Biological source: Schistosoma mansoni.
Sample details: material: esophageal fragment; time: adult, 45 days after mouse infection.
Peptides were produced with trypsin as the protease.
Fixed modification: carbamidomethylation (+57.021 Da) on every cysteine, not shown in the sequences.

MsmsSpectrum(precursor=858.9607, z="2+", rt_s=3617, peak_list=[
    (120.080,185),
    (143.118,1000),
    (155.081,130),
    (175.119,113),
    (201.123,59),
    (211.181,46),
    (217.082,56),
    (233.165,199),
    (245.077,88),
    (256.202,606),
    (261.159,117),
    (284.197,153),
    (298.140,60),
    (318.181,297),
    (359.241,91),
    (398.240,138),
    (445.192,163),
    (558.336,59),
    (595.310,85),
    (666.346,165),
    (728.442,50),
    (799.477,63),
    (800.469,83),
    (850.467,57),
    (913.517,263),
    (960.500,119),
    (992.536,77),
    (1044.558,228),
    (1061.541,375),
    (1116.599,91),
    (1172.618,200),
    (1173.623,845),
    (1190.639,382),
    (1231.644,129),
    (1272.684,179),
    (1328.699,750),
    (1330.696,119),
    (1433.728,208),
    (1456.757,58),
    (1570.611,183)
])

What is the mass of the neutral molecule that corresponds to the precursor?
1715.907 Da, which is the difference m/z − 1.00728 multiplied by 2.

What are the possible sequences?
FLGAPGLTCENVVLAR
Confidence: 0.99

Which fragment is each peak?
120.080 [imm F], 175.119 [y1], 233.165 [a2], 261.159 [b2], 284.197 [internal-VLA], 318.181 [b3], 359.241 [y3], 800.469 [y7], 960.500 [y8], 1061.541 [y9], 1231.644 [y11], 1328.699 [y12], 1456.757 [y14]
Probable co-eluting peptide: VTDEVGAMNAAVAQALR (2+), giving 201.123 [b2], 445.192 [b4], 558.336 [y5], 728.442 [y7], 799.477 [y8], 913.517 [y9], 1044.558 [y10], 1172.618 [y12]